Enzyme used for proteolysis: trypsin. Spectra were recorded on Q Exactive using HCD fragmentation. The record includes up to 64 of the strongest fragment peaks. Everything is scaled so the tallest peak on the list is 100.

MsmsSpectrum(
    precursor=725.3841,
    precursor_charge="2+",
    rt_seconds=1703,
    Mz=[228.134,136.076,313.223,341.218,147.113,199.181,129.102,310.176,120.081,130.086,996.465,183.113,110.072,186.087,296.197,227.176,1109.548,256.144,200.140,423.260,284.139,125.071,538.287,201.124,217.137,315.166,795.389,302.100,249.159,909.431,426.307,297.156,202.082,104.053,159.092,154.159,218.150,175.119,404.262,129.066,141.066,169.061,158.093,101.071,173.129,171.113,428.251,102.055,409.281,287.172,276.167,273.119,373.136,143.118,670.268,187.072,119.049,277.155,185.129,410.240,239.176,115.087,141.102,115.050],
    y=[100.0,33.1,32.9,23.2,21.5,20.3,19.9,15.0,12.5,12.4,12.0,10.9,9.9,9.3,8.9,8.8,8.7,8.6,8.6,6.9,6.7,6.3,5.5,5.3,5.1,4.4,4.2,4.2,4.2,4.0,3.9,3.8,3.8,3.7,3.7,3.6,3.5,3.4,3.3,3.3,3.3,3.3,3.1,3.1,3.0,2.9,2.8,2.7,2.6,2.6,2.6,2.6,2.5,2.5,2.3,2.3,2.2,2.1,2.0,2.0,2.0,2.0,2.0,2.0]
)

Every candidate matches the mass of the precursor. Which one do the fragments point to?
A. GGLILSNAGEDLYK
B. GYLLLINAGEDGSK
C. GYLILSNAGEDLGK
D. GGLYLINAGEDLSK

A, namely GGLILSNAGEDLYK. The matched b and y ions number 11 for A, 1 for B, 1 for C and 3 for D.

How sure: 99%
Ions assigned: 101.07 int AG-28, 102.06 imm. E, 115.05 b2, 129.07 int AG, 129.10 y1-18, 130.09 y1-17, 136.08 imm. Y, 143.12 int GL-28, 147.11 y1, 158.09 int NA-28, 169.06 int GE-18, 171.11 int GL, 173.13 int LS-28, 183.11 int LS-18, 186.09 int NA, 187.07 int GE, 199.18 int LI-28, 200.14 a3, 201.12 int LS, 202.08 int SN, 227.18 int LI, 228.13 b3, 249.16 int LY-28, 273.12 int SNA, 277.16 int LY, 297.16 int LSN-18, 302.10 int GED, 310.18 y2, 313.22 a4, 315.17 int LSN, 341.22 b4, 373.14 int AGED, 423.26 y3, 428.25 int ILSN, 538.29 y4, 795.39 y7, 909.43 y8, 996.47 y9, 1109.55 y10